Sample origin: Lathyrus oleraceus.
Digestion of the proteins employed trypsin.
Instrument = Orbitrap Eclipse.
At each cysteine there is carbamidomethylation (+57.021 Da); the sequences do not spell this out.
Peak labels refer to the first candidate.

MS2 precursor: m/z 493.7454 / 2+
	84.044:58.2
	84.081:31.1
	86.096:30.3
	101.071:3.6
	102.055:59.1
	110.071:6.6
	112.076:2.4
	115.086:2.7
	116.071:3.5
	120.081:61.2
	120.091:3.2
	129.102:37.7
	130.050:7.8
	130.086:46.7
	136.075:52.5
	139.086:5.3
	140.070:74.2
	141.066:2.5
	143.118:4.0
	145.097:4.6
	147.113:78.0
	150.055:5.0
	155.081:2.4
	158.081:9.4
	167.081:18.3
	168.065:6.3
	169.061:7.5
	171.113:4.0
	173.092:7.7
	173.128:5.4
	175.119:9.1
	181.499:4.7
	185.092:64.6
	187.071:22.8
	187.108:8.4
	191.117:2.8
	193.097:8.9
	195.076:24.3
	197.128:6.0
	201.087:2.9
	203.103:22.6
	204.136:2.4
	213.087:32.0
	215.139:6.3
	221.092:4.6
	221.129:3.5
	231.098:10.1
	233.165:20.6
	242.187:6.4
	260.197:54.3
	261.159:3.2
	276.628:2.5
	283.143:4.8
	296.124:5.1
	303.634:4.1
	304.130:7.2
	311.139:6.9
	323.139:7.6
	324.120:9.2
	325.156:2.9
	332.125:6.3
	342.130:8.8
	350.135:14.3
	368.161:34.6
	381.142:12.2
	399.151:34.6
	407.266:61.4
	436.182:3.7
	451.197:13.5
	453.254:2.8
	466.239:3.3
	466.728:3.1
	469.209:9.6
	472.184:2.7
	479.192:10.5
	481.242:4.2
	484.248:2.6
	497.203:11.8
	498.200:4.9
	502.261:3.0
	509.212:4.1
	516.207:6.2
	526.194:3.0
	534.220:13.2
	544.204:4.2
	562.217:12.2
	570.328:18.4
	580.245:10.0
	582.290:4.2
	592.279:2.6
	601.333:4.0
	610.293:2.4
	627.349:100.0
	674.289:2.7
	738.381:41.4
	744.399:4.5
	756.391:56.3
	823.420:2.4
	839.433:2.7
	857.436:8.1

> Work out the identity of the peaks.
147.113: y1, 260.197: y2, 407.266: y3, 570.328: y4, 627.349: y5, 756.391: y6, 857.436: y7, 231.098: b2, 129.102: y1-H2O, 130.086: y1-NH3, 242.187: y2-H2O, 738.381: y6-H2O, 839.433: y7-H2O, 213.087: b2-H2O, 342.130: b3-H2O, 399.151: b4-H2O, 562.217: b5-H2O, 102.055: a1, 203.103: a2, 169.061: internal EG-H2O, 187.071: internal EG, 193.097: internal GY-CO, 221.092: internal GY, 233.165: internal FI-CO, 261.159: internal FI, 283.143: internal YF-CO, 311.139: internal YF, 332.125: internal EGY-H2O, 350.135: internal EGY, 368.161: internal GYF, 481.242: internal GYFI, 497.203: internal EGYF, 84.044: Imm-E-H2O, 84.081: Imm-K-NH3, 86.096: Imm-L/I, 120.081: Imm-F, 136.075: Imm-Y

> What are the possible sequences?
1. ETEGYFIK 0.99